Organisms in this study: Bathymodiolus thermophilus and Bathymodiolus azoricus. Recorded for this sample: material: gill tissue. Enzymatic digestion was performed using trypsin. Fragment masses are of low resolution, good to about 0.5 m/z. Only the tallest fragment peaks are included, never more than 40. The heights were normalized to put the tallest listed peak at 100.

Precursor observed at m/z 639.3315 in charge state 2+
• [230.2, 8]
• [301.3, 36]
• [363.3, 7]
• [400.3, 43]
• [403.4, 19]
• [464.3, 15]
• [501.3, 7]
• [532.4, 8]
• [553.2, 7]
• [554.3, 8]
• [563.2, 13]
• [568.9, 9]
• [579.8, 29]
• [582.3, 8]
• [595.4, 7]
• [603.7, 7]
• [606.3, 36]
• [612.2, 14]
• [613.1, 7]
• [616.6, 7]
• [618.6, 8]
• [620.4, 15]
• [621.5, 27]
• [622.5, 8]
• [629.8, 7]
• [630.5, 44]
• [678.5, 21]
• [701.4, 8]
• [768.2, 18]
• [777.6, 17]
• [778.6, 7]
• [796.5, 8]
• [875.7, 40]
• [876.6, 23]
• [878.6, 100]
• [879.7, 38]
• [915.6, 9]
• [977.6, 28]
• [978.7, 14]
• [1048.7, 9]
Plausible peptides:
* NDAVTVTLTTDK	very high, 99%
Formula: C53H92N14O22; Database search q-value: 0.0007; Measured neutral mass: 1276.648 Da
Peaks accounted for:
• [230.2, 8] b2
• [301.3, 36] b3
• [363.3, 7] y3
• [400.3, 43] b4
• [403.4, 19] ?
• [464.3, 15] y4
• [501.3, 7] b5
• [532.4, 8] ?
• [553.2, 7] ?
• [554.3, 8] ?
• [563.2, 13] ?
• [568.9, 9] ?
• [579.8, 29] ?
• [582.3, 8] b6-H2O or y11²⁺
• [595.4, 7] ?
• [603.7, 7] ?
• [606.3, 36] ?
• [612.2, 14] ?
• [613.1, 7] ?
• [616.6, 7] ?
• [618.6, 8] ?
• [620.4, 15] ?
• [621.5, 27] ?
• [622.5, 8] ?
• [629.8, 7] ?
• [630.5, 44] precursor-H2O²⁺
• [678.5, 21] y6
• [701.4, 8] b7
• [768.2, 18] ?
• [777.6, 17] y7
• [778.6, 7] y7+i
• [796.5, 8] b8-H2O
• [875.7, 40] ?
• [876.6, 23] ?
• [878.6, 100] y8
• [879.7, 38] y8+i
• [915.6, 9] b9
• [977.6, 28] y9
• [978.7, 14] y9+i
• [1048.7, 9] y10